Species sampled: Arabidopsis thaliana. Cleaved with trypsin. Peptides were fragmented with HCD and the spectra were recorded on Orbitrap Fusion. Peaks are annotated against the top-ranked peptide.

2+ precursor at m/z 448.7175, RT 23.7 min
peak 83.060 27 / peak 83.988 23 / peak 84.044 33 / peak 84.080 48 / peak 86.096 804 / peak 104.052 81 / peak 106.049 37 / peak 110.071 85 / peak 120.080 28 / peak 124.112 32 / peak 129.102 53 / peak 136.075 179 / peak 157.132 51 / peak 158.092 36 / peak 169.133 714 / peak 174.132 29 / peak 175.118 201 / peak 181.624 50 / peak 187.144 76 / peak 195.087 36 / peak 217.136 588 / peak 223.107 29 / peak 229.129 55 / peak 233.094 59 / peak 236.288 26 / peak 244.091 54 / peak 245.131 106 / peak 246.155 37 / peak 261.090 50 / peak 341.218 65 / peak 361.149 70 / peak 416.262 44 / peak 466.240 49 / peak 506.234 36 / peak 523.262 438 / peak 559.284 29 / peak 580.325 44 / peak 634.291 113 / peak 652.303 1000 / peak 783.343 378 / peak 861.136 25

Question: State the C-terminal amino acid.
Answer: Arginine (R).

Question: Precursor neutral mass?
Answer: 895.420 Da, from (m/z − 1.00728) × 2.

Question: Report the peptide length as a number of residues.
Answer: Number of residues: 8.

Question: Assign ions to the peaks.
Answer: imm. E-H2O (84.044), imm. L/I (86.096), imm. M (104.052), imm. Y (136.075), y1-NH3 (158.092), y1 (175.118), a2 (217.136), y2-NH3 (229.129), int ME-CO (233.094), int EGG (244.091), b2 (245.131), y2 (246.155), int ME (261.090), y4 (466.240), y5-NH3 (506.234), y5 (523.262), y6-H2O (634.291), y6 (652.303), y7 (783.343)

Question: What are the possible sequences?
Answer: IMEGGYAR (99%)